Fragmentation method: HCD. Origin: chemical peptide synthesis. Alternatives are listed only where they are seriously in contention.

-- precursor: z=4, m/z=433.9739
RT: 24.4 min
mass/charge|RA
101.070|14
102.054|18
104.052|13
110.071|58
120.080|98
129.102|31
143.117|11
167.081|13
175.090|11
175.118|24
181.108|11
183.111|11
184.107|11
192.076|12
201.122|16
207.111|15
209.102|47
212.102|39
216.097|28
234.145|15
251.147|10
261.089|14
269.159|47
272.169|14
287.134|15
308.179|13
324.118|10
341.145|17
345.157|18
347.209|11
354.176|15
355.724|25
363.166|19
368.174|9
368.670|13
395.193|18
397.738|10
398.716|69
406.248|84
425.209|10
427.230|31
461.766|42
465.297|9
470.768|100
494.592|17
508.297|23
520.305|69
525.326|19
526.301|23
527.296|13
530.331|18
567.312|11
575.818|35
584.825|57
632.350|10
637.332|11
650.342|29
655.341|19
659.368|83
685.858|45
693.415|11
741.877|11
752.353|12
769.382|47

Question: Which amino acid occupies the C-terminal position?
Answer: Arginine, symbol R.

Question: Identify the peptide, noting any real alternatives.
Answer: FSQAMEVETGKPRPR
Estimated probability: 99%

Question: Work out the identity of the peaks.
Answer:
101.070	Q immonium
102.054	E immonium
104.052	M immonium
120.080	F immonium
175.118	y1
207.111	a2
216.097	int SQ
261.089	int ME
272.169	y2
287.134	int SQA
345.157	b3-H2O
347.209	y9^3+
355.724	y6^2+
363.166	b3
397.738	y7-NH3^2+
406.248	y7^2+
461.766	y8-H2O^2+
470.768	y8^2+
508.297	y4-NH3
520.305	y9^2+
525.326	y4
575.818	y10-H2O^2+
584.825	y10^2+
650.342	y11^2+
685.858	y12^2+
693.415	y6-NH3

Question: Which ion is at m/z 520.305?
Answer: The annotation at m/z 520.305 is y9^2+, which stands for the last 9 residues (VETGKPRPR), charge 2+.